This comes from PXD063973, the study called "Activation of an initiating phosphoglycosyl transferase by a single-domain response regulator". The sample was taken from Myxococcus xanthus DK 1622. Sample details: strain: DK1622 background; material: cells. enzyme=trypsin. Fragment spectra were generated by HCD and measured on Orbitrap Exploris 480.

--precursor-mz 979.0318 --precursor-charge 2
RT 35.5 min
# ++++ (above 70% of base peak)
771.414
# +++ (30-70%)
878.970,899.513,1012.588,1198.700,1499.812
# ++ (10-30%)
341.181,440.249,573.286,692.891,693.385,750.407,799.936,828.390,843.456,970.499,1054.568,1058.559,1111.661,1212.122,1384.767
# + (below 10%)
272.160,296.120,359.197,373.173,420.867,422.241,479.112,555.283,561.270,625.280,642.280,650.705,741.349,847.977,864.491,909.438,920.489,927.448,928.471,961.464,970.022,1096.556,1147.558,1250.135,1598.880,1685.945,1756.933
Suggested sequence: TVASVDWSVLKPIWEAR
Confidence in the match: near certain
Mods: none
Chemical formula: C91H141N23O25
Theoretical neutral mass: 1956.0469 Da
Precursor error: +1.1 ppm
Share of listed intensity explained: 80%
Backbone bonds with an ion: 11 of 16
Protein: Polyketide synthase type I (MXAN_4529, Q1D3S6)
Organism: Myxococcus xanthus
Precursor neutral mass: 1956.049 Da
Identified fragments: [(561.270, "y4"), (771.414, "y6 +PI"), (899.513, "y7 +K"), (1012.588, "y8 +L"), (1111.661, "y9 +V"), (1198.700, "y10 +S"), (1384.767, "y11 +W"), (692.891, "y11^2"), (1499.812, "y12 +D"), (750.407, "y12^2"), (1598.880, "y13 +V"), (799.936, "y13^2"), (843.456, "y14^2 +S"), (1756.933, "y15 +A"), (878.970, "y15^2"), (272.160, "b3 +TVA"), (359.197, "b4 +S"), (573.286, "b6 +VD"), (1058.559, "b10"), (341.181, "b4-H2O"), (440.249, "b5-H2O"), (555.283, "b6-H2O"), (741.349, "b7-H2O"), (828.390, "b8-H2O"), (927.448, "b9-H2O"), (970.022, "prec-H2O^2"), (970.499, "prec-NH3^2"), (373.173, "int ASVD")]